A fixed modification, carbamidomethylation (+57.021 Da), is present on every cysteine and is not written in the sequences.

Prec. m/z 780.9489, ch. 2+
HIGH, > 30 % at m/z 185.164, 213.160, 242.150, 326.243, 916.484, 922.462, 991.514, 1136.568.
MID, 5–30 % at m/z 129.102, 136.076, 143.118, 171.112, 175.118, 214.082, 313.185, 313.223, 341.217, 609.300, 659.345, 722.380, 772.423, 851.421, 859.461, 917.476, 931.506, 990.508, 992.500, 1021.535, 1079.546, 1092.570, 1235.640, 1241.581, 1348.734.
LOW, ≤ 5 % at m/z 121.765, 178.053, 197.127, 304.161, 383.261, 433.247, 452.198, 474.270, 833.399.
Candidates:
#1 VLLVGYGSIGQAVER (0.90)
Calculated monoisotopic mass: 1559.8671 Da
Precursor error: +10.3 ppm
Intensity explained: 59%
Bonds covered: 11 of 14
Species: Amycolatopsis mediterranei
Order taken from the database: V1-L2, G10-Q11, A12-V13
Explained peaks: Imm-Y = 136.076; int IG-CO = 143.118; int IG = 171.112; y(1) = 175.118; a(2) = 185.164; b(2) = 213.160; y(2) = 304.161; b(3) = 326.243; int LVGY = 433.247; y(4) = 474.270; y(6) = 659.345; y(7) = 772.423; y(8) = 859.461; y(9) = 916.484; y(10) = 1079.546; y(11) = 1136.568; y(12) = 1235.640; y(13) = 1348.734

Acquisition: Sampled organism(s): Amycolatopsis mediterranei S699. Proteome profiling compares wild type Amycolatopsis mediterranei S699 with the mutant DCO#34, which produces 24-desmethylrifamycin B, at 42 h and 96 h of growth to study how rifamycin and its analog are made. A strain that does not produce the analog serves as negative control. The protease used was trypsin. Recorded on Q Exactive.